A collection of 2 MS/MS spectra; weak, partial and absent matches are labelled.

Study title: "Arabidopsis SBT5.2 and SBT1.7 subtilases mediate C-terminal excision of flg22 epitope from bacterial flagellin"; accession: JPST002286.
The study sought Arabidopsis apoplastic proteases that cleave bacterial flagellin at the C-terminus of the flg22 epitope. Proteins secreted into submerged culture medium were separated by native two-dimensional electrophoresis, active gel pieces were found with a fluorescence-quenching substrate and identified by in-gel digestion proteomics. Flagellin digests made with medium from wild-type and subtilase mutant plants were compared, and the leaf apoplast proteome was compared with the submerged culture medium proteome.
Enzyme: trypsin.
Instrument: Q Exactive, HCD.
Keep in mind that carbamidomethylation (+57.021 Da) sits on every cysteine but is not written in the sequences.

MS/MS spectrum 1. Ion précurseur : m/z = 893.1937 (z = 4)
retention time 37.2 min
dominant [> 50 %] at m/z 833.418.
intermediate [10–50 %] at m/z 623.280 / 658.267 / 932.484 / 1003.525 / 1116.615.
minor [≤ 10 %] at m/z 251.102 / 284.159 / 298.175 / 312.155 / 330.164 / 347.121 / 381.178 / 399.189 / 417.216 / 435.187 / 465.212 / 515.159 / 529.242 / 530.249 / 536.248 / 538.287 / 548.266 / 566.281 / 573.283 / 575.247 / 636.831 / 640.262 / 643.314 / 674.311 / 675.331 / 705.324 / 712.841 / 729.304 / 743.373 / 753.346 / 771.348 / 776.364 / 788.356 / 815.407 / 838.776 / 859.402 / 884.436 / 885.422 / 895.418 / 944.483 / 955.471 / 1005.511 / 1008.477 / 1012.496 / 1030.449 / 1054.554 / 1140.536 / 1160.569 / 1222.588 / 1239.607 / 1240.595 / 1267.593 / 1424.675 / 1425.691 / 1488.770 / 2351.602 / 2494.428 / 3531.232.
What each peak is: 251.102 is b2, 298.175 is int(PLS), 312.155 is int(PDV), 330.164 is int(ITD), 347.121 is int(SSGD), 399.189 is int(PDVS), 417.216 is y8(2+), 435.187 is b4-H2O, 465.212 is y4, 529.242 is int(PLSAC), 536.248 is y5, 538.287 is a5, 548.266 is b5-H2O, 566.281 is b5, 623.280 is y6, 815.407 is y8-H2O, 833.418 is y8, 932.484 is y9, 1003.525 is y10, 1008.477 is b9-H2O, 1116.615 is y11, 1140.536 is b10, 1239.607 is b11, 1424.675 is b13, 1488.770 is y15
Suggested sequence: YSTTITDLMNVNAMGAPDVSSGDILAVPLSACASK
Match confidence: good
PTMs: only the fixed ones
Share of listed intensity explained: 61%
Source protein: LysM domain-containing GPI-anchored protein 1 (LYM1, Q93ZH0)

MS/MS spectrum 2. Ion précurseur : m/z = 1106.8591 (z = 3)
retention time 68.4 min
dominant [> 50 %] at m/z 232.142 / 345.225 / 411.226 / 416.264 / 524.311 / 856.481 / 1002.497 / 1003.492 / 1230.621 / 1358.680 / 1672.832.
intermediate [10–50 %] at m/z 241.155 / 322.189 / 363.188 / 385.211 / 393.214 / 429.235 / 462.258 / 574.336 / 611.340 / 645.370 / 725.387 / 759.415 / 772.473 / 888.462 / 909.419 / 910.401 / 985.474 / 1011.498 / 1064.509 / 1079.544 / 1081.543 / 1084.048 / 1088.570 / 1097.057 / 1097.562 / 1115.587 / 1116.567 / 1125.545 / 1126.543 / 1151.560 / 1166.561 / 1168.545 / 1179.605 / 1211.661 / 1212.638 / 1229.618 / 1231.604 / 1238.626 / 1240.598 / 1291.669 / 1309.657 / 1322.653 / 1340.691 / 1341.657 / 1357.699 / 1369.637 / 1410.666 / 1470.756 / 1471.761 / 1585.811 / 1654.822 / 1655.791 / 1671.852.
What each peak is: 363.188 is y3, 462.258 is y4, 1011.498 is b10, 1064.509 is y9, 1125.545 is b11, 1126.543 is b11 iso1, 1151.560 is y10, 1238.626 is b12, 1291.669 is b13-H2O, 1309.657 is b13
Suggested sequence: LIHSGGPYGENLAWGSGDLSGVSAVN(+0.98)MWVSEK
Match confidence: fair